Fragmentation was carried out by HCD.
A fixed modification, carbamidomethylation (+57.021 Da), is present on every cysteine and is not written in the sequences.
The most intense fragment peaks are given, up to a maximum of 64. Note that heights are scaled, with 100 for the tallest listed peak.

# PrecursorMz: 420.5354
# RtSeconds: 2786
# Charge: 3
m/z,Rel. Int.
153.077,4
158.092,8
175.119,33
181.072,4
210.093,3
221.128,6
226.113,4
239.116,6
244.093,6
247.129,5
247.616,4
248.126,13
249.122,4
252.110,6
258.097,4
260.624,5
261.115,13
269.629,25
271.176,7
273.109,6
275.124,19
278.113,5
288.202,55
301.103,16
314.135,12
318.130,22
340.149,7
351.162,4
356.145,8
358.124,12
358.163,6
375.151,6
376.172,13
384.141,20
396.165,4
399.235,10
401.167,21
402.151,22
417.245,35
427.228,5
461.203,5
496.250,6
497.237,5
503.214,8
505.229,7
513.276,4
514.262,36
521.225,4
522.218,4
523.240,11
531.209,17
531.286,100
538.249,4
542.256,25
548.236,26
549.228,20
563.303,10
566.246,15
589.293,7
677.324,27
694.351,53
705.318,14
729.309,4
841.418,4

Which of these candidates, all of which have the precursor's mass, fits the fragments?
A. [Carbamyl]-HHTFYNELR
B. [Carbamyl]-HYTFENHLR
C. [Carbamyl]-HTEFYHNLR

Answer: A
Matching the b and y ions to the spectrum gives 11 for A, 3 for B and 3 for C.

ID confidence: almost certain
Peak identities: 175.119 y1, 288.202 y2, 417.245 y3, 531.286 y4, 694.351 y5, 841.418 y6, 181.072 b1, 318.130 b2, 210.093 b3 2+, 566.246 b4, 729.309 b5, 158.092 y1-NH3, 271.176 y2-NH3, 399.235 y3-H2O, 513.276 y4-H2O, 514.262 y4-NH3, 677.324 y5-NH3, 401.167 b3-H2O, 548.236 b4-H2O, 153.077 a1, 538.249 a4, 221.128 int TF-CO, 239.116 int HT, 244.093 int NE, 249.122 int TF, 278.113 int YN